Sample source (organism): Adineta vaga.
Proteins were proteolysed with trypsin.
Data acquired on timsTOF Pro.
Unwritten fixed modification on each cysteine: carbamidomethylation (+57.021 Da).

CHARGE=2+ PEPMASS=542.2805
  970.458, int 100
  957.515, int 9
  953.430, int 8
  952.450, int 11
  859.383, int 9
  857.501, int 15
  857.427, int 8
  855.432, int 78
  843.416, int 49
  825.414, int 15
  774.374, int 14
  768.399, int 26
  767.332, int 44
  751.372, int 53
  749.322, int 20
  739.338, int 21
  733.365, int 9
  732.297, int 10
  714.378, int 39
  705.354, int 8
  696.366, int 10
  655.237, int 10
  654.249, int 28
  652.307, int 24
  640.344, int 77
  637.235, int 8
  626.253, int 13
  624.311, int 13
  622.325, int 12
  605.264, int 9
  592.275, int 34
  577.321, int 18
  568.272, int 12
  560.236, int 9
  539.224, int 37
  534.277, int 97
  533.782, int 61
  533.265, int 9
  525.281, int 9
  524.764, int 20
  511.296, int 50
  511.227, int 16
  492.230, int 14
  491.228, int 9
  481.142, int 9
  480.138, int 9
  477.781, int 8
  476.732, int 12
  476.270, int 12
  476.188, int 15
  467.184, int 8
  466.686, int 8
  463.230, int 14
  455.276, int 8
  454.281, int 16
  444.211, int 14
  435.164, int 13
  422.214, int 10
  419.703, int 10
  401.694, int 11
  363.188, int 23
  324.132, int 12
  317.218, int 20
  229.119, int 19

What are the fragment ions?
y3 +IGK at 317.218, y4 +H at 454.281, y5 +G at 511.296, y6 +E at 640.344, y7 +Q at 768.399, y8 +S at 855.432, y9 +D at 970.458, b2 +LD at 229.119, b4 +SQ at 444.211, b7 +EGH at 767.332, y6-H2O at 622.325, y7-NH3 at 751.372, y8-NH3++ at 419.703, y9-H2O at 952.450, y9-NH3 at 953.430, y9-H2O++ at 476.732, b7-H2O at 749.322, a7 at 739.338, prec-H2O++ at 533.265, internal-EGH at 324.132

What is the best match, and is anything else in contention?
  LDSQEGHIGK (99%)

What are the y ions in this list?
y3, y4, y5, y6, y7, y8 and y9.

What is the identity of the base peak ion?
The peak at m/z 970.458 is y9: the last 9 residues (DSQEGHIGK), charge 1+.

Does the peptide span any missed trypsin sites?
No.